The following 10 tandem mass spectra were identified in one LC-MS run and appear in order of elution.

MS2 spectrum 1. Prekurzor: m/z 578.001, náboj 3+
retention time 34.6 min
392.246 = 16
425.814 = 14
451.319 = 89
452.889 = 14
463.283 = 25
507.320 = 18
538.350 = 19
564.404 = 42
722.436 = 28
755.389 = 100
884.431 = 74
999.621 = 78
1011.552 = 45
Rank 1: [TMTpro]-SAYEEQRIK[TMTpro] (99%)
Bonds covered: 6 of 8
Organism: Homo sapiens
Fragment matches: {"392.246": "b(1)", "451.319": "y(1)", "463.283": "b(2)", "564.404": "y(2)", "755.389": "b(4)", "884.431": "b(5)"}

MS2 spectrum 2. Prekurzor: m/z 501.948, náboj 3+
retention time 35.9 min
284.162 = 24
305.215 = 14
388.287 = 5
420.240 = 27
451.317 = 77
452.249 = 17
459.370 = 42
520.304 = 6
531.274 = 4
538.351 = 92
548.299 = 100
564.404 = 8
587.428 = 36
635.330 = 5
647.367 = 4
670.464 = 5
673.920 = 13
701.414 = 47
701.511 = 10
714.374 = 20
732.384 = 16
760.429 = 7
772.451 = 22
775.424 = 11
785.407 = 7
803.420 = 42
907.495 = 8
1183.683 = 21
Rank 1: [TMTpro]-DQPSAYSK[TMTpro] (99%)
Bonds covered: 6 of 7
Organism: Homo sapiens
Fragment matches: {"305.215": "tag ion", "420.240": "b(1)", "451.317": "y(1)", "520.304": "a(2)", "531.274": "b(2)-NH3", "538.351": "y(2)", "548.299": "b(2)", "701.414": "y(3)", "714.374": "b(4)-H2O", "732.384": "b(4)", "772.451": "y(4)", "775.424": "a(5)", "785.407": "b(5)-H2O", "803.420": "b(5)"}

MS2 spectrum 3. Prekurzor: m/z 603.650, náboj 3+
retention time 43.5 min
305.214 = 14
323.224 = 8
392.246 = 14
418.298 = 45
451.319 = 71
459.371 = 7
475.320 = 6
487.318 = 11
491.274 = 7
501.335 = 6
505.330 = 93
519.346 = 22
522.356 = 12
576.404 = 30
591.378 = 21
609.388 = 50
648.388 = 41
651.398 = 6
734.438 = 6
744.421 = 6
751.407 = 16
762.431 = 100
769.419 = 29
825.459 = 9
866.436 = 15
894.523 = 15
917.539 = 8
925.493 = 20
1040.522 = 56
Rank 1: [TMTpro]-ITENYDC[Carbamidomethyl]GTK[TMTpro] (99%)
Bonds covered: 8 of 9
Organism: Homo sapiens
Fragment matches: {"305.214": "tag ion", "418.298": "b(1)", "451.319": "y(1)", "501.335": "b(2)-H2O", "519.346": "b(2)", "591.378": "y(3)-H2O", "609.388": "y(3)", "648.388": "b(3)", "734.438": "a(4)", "744.421": "b(4)-H2O", "751.407": "y(4)-H2O", "762.431": "b(4)", "769.419": "y(4)", "866.436": "y(5)-H2O", "925.493": "b(5)", "1040.522": "b(6)"}

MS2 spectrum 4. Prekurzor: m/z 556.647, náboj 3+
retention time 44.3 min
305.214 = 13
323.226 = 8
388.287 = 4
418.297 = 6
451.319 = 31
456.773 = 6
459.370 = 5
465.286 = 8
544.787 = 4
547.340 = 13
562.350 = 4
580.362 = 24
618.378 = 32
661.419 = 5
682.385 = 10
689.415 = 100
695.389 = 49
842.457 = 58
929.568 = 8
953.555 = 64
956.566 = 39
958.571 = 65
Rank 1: [TMTpro]-LEAAHFDEK[TMTpro] (99%)
Bonds covered: 8 of 8
Organism: Homo sapiens
Fragment matches: {"305.214": "tag ion", "418.297": "b(1)", "451.319": "y(1)", "544.787": "b(7) 2+", "547.340": "b(2)", "562.350": "y(2)-H2O", "580.362": "y(2)", "618.378": "b(3)", "661.419": "a(4)", "689.415": "b(4)", "695.389": "y(3)", "842.457": "y(4)"}

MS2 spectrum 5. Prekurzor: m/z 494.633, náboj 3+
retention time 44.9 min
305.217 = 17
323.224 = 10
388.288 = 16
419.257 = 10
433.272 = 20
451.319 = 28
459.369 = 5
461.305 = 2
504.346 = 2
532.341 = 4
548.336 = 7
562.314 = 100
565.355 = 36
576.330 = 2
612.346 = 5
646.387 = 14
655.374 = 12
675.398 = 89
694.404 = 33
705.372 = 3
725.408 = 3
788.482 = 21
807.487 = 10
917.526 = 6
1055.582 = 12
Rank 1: [TMTpro]-QEILENK[TMTpro] (99%)
Bonds covered: 6 of 6
Organism: Homo sapiens
Fragment matches: {"433.272": "b(1)", "451.319": "y(1)", "548.336": "y(2)-NH3", "562.314": "b(2)", "675.398": "b(3)", "694.404": "y(3)", "788.482": "b(4)", "807.487": "y(4)", "917.526": "b(5)"}

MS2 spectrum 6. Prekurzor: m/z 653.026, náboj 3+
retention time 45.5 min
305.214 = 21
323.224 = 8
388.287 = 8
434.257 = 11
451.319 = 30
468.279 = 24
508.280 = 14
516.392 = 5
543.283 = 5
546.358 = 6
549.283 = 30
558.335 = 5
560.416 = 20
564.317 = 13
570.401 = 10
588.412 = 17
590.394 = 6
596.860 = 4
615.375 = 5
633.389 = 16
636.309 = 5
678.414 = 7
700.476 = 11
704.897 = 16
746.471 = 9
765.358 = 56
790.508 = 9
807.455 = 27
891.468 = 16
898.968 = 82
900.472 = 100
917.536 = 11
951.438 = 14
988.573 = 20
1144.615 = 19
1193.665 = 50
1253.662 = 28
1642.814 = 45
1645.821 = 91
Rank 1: [TMTpro]-EDSEWQASLRK[TMTpro] (99%)
Bonds covered: 6 of 10
Organism: Homo sapiens
Fragment matches: {"305.214": "tag ion", "434.257": "b(1)", "451.319": "y(1)", "549.283": "b(2)", "590.394": "y(2)-NH3", "596.860": "y(7) 2+", "636.309": "b(3)", "704.897": "y(9) 2+", "765.358": "b(4)", "790.508": "y(4)-NH3", "951.438": "b(5)"}

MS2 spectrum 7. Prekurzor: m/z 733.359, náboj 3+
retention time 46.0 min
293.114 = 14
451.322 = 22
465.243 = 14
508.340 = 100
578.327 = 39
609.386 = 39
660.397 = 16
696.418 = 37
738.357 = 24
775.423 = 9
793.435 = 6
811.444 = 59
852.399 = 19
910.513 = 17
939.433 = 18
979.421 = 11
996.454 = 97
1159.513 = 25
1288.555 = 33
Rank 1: [TMTpro]-C[Carbamidomethyl]IC[Carbamidomethyl]NSGYEVDSTGK[TMTpro] (99%)
Bonds covered: 13 of 13
Organism: Homo sapiens
Fragment matches: {"293.114": "int YE", "451.322": "y(1)", "465.243": "b(1)", "508.340": "y(2)", "578.327": "b(2)", "609.386": "y(3)", "696.418": "y(4)", "738.357": "b(3)", "793.435": "y(5)-H2O", "811.444": "y(5)", "852.399": "b(4)", "910.513": "y(6)", "939.433": "b(5)", "979.421": "b(6)-NH3", "996.454": "b(6)", "1159.513": "b(7)", "1288.555": "b(8)"}

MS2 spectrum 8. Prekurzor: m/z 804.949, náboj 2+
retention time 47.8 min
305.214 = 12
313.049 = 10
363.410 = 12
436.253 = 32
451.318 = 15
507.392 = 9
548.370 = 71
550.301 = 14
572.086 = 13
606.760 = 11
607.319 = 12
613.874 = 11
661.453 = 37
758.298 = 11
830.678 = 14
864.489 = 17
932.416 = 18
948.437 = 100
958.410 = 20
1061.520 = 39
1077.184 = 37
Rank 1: [TMTpro]-MNGPEDLPK[TMTpro] (99%)
Bonds covered: 6 of 8
Organism: Homo sapiens
Fragment matches: {"305.214": "tag ion", "436.253": "b(1)", "451.318": "y(1)", "548.370": "y(2)", "550.301": "b(2)", "607.319": "b(3)", "661.453": "y(3)", "948.437": "b(6)", "1061.520": "b(7)"}

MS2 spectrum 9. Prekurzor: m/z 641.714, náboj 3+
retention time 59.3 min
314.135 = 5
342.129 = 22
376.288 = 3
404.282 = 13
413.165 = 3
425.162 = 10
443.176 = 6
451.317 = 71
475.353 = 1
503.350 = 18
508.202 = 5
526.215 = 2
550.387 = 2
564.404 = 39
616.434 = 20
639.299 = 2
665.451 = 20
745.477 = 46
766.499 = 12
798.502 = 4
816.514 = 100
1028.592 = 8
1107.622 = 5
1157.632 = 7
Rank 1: [TMTpro]-VVLEAPDETTLK[TMTpro] (99%)
Bonds covered: 10 of 11
Organism: Homo sapiens
Fragment matches: {"342.129": "int PDE", "376.288": "a(1)", "404.282": "b(1)", "413.165": "int EAPD", "443.176": "int PDET", "451.317": "y(1)", "475.353": "a(2)", "503.350": "b(2)", "564.404": "y(2)", "616.434": "b(3)", "665.451": "y(3)", "745.477": "b(4)", "766.499": "y(4)", "798.502": "b(5)-H2O", "816.514": "b(5)", "1028.592": "b(7)", "1107.622": "y(7)", "1157.632": "b(8)"}

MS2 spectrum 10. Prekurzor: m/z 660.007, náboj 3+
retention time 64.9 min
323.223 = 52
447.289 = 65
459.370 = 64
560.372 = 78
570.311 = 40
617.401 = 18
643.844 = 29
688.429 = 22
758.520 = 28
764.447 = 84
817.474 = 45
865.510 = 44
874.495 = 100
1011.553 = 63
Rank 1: [TMTpro]-AALQEGHQFLC[Carbamidomethyl]SIEA (99%)
Bonds covered: 8 of 14
Organism: Homo sapiens
Fragment matches: {"447.289": "b(2)", "560.372": "b(3)", "570.311": "b(8) 2+", "643.844": "b(9) 2+", "688.429": "b(4)", "817.474": "b(5)", "874.495": "b(6)", "1011.553": "b(7)"}

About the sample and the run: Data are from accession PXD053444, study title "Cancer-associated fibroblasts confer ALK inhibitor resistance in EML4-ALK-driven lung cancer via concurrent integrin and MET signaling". Biological source: Homo sapiens. The study asks how cancer-associated fibroblasts make EML4-ALK-driven non-small cell lung cancer cells resistant to ALK kinase inhibitors. Cell-type-specific labelling with amino acid precursors (CTAP) was combined with TMTpro 16-plex expression proteomics to compare cancer cells in monoculture and in coculture with fibroblasts, treated with vehicle (DMSO) or an ALK inhibitor, with 4 replicates each. All runs here are high-pH fractions of one multiplexed pool. Recorded for this sample: run type: fraction series; extract: whole proteome (no phospho-enrichment); tmt channels: vehicle (DMSO) or ALK inhibitor (AL1), monoculture or coculture with fibroblasts, 4 replicates each; fraction: 12. Proteolysis was carried out with trypsin. The measurements were made on Q Exactive.